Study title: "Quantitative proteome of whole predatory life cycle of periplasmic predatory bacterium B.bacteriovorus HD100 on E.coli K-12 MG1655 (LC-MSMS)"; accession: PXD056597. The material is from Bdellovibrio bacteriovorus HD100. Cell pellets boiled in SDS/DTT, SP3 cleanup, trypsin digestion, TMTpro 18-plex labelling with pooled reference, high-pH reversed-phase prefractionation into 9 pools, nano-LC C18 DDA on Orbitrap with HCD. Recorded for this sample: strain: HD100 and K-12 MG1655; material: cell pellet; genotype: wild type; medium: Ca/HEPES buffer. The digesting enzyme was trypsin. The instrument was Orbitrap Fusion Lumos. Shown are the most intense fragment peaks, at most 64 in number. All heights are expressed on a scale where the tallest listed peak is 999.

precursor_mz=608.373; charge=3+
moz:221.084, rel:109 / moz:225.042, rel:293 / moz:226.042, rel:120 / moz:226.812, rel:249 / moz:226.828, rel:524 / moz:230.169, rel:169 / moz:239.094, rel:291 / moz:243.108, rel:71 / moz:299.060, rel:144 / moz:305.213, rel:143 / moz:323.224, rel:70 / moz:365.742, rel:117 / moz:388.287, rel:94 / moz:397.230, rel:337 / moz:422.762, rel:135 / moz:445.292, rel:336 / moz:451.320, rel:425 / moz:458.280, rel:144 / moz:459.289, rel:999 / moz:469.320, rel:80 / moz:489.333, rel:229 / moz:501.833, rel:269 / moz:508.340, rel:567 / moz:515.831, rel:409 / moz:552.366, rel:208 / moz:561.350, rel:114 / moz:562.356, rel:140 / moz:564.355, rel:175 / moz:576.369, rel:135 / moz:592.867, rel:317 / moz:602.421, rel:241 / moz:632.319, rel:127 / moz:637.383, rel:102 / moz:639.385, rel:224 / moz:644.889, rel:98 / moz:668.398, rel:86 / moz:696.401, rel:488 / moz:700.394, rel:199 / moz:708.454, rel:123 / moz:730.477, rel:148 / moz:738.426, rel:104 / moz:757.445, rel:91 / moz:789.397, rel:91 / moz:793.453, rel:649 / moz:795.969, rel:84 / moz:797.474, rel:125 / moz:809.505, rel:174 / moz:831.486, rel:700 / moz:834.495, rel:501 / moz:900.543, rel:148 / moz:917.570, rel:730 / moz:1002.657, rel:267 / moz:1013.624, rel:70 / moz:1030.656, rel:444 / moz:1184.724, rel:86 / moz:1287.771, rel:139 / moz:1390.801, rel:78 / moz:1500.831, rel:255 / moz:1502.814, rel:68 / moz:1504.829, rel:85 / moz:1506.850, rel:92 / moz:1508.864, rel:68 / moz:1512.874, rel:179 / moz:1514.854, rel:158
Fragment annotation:
- whole tag, 305.21
- y5^2+, 397.23
- y1, 451.32
- b5^2+, 459.29
- y2, 508.34
- b6^2+, 515.83
- b7^2+, 564.36
- b8^2+, 592.87
- y3, 639.39
- y4, 696.40
- y5, 793.45
- b5-NH3, 900.54
- b5, 917.57
- a6, 1002.66
- b6-NH3, 1013.62
- b6, 1030.66
- b8, 1184.72
ID: [TMTpro]-RLLTELPGMGK[TMTpro], firm
Formula: C69[13C]14H145N17[15N]4O21S
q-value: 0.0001
Observed mass: 1822.097 Da
Order taken from the database: R1-E5
Further peaks fit a co-eluting peptide: [TMTpro]-ALIQNAVTGVTK[TMTpro], charge 3, m/z 608.38; its peaks: b2 489.33, y2 552.37, b3 602.42, y4 708.45, b4 730.48, y5 809.51